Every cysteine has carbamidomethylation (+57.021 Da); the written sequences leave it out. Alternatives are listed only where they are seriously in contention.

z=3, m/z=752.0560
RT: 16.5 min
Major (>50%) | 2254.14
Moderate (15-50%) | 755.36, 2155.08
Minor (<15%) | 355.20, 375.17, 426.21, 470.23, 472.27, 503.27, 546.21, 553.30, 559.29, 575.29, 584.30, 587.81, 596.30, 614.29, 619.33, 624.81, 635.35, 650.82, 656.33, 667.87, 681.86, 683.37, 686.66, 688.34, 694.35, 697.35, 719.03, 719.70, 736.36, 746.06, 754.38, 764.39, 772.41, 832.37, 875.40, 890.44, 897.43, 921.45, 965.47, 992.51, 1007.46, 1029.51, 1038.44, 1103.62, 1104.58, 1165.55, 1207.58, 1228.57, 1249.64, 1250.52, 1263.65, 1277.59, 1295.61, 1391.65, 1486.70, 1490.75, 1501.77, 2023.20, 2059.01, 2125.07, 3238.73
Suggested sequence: VPGHEDRVTISGLEPDNKYK
Assignment confidence: 90%
Could also be: n/a
Formula: C98H156N28O33
Calculated monoisotopic mass: 2253.1390 Da
Precursor error: +3.2 ppm
Cleavages seen: 8 of 19
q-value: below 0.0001
Precursor neutral mass: 2253.146 Da
Order not fixed by the main ion series: G3-V8, L13-E14, P15-K20
Interpreted peaks: 587.81 b11-NH3^2, 596.30 b11^2, 624.81 b12^2, 719.03 y19^3, 746.06 precursor-H2O^3, 764.39 y6, 890.44 b8, 1029.51 y18^2, 1104.58 b10, 1263.65 y11, 1490.75 b14, 2155.08 y19, 2254.14 precursor

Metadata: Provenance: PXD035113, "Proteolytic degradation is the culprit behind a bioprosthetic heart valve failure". The biological material was derived from Homo sapiens. Proteolytic enzyme: trypsin. Source instrument: maXis.